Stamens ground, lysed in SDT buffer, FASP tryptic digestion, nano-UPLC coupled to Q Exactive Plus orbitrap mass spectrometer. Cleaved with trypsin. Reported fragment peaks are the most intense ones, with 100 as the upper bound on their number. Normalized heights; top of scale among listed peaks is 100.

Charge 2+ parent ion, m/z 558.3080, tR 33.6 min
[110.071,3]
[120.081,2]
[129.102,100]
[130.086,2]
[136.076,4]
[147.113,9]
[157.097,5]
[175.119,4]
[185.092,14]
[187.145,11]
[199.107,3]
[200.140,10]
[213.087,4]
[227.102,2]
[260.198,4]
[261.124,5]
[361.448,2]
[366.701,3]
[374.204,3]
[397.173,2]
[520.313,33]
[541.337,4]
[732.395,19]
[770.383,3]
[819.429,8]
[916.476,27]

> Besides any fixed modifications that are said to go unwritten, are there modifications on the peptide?
No reportable modification.

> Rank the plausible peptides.
AKPSPDPYLK
Match confidence: secure
Other candidates: none

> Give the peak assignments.
y1-H2O+ 129.102
y1-NH3+ 130.086
Imm-Y 136.076
y1+ 147.113
internal-PS-CO 157.097
internal-PS 185.092
b2+ 200.140
internal-PD 213.087
y2+ 260.198
internal-PY 261.124
y6++ 366.701
internal-PSPD 397.173
y4+ 520.313
y6+ 732.395
y7+ 819.429
y8+ 916.476